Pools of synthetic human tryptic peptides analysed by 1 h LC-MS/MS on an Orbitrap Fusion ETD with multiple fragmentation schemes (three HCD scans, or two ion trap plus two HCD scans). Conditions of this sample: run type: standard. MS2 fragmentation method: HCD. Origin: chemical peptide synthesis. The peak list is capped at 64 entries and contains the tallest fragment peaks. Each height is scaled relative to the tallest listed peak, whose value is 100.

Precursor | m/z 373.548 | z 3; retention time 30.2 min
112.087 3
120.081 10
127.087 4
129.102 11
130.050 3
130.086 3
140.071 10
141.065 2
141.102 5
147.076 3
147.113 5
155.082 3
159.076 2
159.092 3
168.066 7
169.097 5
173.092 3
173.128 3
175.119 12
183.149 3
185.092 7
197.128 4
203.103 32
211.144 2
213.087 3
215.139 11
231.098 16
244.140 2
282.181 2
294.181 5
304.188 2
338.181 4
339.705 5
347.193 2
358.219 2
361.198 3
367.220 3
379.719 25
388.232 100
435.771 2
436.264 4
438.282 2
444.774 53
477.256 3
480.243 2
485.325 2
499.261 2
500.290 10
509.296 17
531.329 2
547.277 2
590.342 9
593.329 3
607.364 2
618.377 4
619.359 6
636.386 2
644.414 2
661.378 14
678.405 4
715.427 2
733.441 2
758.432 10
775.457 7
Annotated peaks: y6 2+ = 388.232, y7 2+ = 444.774, a2 = 203.103, y6-NH3 2+ = 379.719, y8 2+ = 509.296, b2 = 231.098, y5-NH3 = 661.378, y1 = 175.119, y6-NH3 = 758.432, y8-H2O 2+ = 500.290, y4-NH3 = 590.342, y6 = 775.457, internal-PA = 169.097, internal-PA-CO = 141.102, y5 2+ = 339.705, y5 = 678.405, y2 = 338.181, y7-NH3 2+ = 436.264, internal-LP-CO = 183.149, y3-NH3 = 477.256, immonium R-NH3 = 112.087, b2-H2O = 213.087, internal-PALR = 438.282, internal-LPA = 282.181, y4 = 607.364, internal-LP = 211.144, y4 2+ = 304.188
Ranked matches: {"TELPALRYR": "near certain"}
PTMs: none
Chemical formula: C50H83N15O14
Calculated mass: 1117.6244 Da
Matched intensity: 71%
Measured neutral mass: 1117.622 Da